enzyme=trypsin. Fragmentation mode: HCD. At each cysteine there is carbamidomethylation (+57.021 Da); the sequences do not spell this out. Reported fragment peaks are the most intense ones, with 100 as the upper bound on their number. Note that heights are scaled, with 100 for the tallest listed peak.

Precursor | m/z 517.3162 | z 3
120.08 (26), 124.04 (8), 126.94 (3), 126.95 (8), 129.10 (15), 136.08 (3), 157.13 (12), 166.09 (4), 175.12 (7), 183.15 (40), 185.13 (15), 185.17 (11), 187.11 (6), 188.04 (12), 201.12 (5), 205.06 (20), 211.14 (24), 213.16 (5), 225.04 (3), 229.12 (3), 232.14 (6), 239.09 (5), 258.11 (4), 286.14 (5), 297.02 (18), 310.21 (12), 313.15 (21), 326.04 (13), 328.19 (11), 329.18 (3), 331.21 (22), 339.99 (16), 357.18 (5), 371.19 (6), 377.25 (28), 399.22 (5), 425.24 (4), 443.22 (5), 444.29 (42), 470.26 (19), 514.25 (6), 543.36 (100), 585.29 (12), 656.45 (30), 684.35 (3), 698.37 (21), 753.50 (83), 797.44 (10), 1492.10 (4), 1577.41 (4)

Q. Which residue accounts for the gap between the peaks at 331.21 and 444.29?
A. The step is 113.08; leucine or isoleucine (L/I) has residue mass 113.08 and matches it.

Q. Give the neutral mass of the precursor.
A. Take the m/z, subtract 1.00728, multiply what remains by 3, and you get 1548.927 Da.

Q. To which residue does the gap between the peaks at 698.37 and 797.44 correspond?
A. The difference is 99.07, which corresponds to valine (V), residue mass 99.07.

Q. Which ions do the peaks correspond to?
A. 175.12 [y1 +R] | 232.14 [y2 +G] | 331.21 [y3 +V] | 444.29 [y4 +I] | 543.36 [y5 +V] | 656.45 [y6 +I] | 753.50 [y7 +P] | 377.25 [y7++] | 185.13 [b2 +LA] | 371.19 [b4 +AD] | 470.26 [b5 +V] | 698.37 [b7 +LD] | 797.44 [b8 +V] | 157.13 [a2] | 183.15 [internal-PI-CO] | 185.17 [internal-VL-CO] | 201.12 [internal-LD-CO] | 211.14 [internal-PI] | 213.16 [internal-VL] | 229.12 [internal-LD] | 258.11 [internal-AAD] | 286.14 [internal-ADV] | 310.21 [internal-VPI] | 328.19 [internal-DVL] | 357.18 [internal-AADV] | 399.22 [internal-ADVL] | 425.24 [internal-LDVP]

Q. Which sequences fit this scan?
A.
- LAADVLDVPIVIVGR | very strong

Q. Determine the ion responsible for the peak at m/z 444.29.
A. The peak at m/z 444.29 belongs to y4, i.e. the last 4 residues (IVGR), charge 1+.

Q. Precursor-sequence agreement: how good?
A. Since the calculated m/z is 517.3153, the error works out to +1.8 ppm.

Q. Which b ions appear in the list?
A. b2, b4, b5, b7 and b8.